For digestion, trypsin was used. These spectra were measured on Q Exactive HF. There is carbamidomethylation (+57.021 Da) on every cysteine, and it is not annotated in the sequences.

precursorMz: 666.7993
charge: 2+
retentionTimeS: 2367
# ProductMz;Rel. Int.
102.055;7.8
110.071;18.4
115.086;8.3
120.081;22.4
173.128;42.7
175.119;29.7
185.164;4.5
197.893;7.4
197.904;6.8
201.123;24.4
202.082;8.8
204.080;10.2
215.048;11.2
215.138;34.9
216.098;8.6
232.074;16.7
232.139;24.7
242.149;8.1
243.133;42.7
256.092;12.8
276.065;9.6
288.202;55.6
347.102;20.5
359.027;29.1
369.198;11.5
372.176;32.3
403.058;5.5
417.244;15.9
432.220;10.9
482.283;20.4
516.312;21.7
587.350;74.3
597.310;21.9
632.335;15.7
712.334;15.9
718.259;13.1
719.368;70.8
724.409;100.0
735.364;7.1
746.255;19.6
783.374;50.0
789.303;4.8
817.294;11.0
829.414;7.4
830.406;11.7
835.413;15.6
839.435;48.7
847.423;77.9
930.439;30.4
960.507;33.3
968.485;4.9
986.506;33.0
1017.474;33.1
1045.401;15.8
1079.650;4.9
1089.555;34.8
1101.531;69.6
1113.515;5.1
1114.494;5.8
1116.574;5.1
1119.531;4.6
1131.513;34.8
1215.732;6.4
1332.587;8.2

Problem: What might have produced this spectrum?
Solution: ACDFDHAVELR, 0.99

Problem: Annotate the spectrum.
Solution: 102.055: imm(E) | 110.071: imm(H) | 120.081: imm(F) | 175.119: y1 | 204.080: a2 | 232.074: b2 | 288.202: y2 | 347.102: b3 | 417.244: y3 | 516.312: y4 | 587.350: y5 | 718.259: a6 | 724.409: y6 | 746.255: b6 | 789.303: a7 | 817.294: b7 | 839.435: y7 | 968.485: y8-18 | 986.506: y8 | 1045.401: b9 | 1101.531: y9
Probable second peptide in the scan: LEEIQSSIAEGR/2 at m/z 666.34, with 232.139: y2 | 243.133: b2 | 372.176: b3 | 432.220: y4 | 632.335: y6 | 719.368: y7 | 847.423: y8 | 960.507: y9 | 1089.555: y10